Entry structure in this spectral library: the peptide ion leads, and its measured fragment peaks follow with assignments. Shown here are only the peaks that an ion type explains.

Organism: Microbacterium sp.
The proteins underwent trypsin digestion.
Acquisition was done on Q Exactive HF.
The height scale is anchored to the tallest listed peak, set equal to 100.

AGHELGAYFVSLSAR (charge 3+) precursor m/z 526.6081
110.07 ... 11 imm(H)
112.09 ... 3 imm(R-NH3)
120.08 ... 100 imm(F)
136.08 ... 53 imm(Y)
158.09 ... 9 y1-NH3
159.08 ... 2 SA internal
159.11 ... 2 VS-CO internal
173.13 ... 8 SL-CO internal
175.12 ... 20 y1
187.11 ... 6 VS internal
201.12 ... 3 SL internal
229.13 ... 2 y2-NH3
246.16 ... 2 y2
266.13 ... 2 b3
283.15 ... 3 b6(2+)
316.16 ... 6 y3-NH3
324.13 ... 2 GHE internal
333.19 ... 15 y3
395.17 ... 5 b4
437.21 ... 2 GHEL internal
446.27 ... 12 y4
508.26 ... 3 b5
533.31 ... 53 y5
565.28 ... 3 b6
632.37 ... 17 y6
636.31 ... 13 b7
771.38 ... 2 a8
779.44 ... 6 y7
799.37 ... 13 b8
946.44 ... 8 b9
Probability: 0.99

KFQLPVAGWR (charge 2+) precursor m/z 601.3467
84.05 ... 10 imm(Q-NH3)
84.08 ... 93 imm(K-NH3)
86.10 ... 43 imm(L/I)
101.07 ... 6 imm(Q)
101.11 ... 6 a1
120.08 ... 34 imm(F)
158.09 ... 15 y1-NH3
159.09 ... 3 imm(W)
169.13 ... 3 PV-CO internal
175.12 ... 28 y1
197.13 ... 6 PV internal
258.16 ... 4 b2-H2O
259.14 ... 10 b2-NH3
276.13 ... 14 FQ internal
276.17 ... 11 b2
387.20 ... 4 b3-NH3
404.23 ... 6 b3
489.25 ... 5 y4
517.32 ... 13 b4
685.38 ... 100 y6
798.46 ... 32 y7
909.49 ... 5 y8-NH3
926.52 ... 47 y8
1073.59 ... 39 y9
Probability: 0.99

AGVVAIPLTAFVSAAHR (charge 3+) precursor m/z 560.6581
120.08 ... 28 imm(F)
129.07 ... 14 b2
175.12 ... 58 y1
200.14 ... 15 a3
228.13 ... 100 b3
256.16 ... 12 GVV internal
270.18 ... 10 VVA internal
282.18 ... 18 AIP internal
284.20 ... 5 VAI internal
294.18 ... 20 PLT-H2O internal
299.21 ... 20 a4
312.19 ... 32 PLT internal
327.20 ... 17 b4
370.24 ... 11 a5
398.24 ... 21 b5
405.21 ... 11 AFVS internal
454.25 ... 17 y4
530.30 ... 13 PLTAF internal
541.28 ... 73 y5
629.36 ... 5 PLTAFV internal
640.35 ... 47 y6
787.42 ... 56 y7
858.46 ... 44 y8
941.49 ... 9 y9-H2O
959.51 ... 80 y9
1072.58 ... 20 y10
1169.65 ... 45 y11
1170.65 ... 45 y11 isotope
Probability: 0.99

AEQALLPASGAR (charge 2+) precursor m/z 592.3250
84.04 ... 10 imm(E-H2O)
86.10 ... 67 imm(L/I)
101.07 ... 40 imm(Q)
173.09 ... 11 a2
175.12 ... 50 y1
200.10 ... 12 QA internal
201.09 ... 15 b2
329.15 ... 13 b3
400.18 ... 10 b4
558.30 ... 100 y6
671.38 ... 49 y7
784.47 ... 30 y8
855.51 ... 24 y9
Probability: 0.99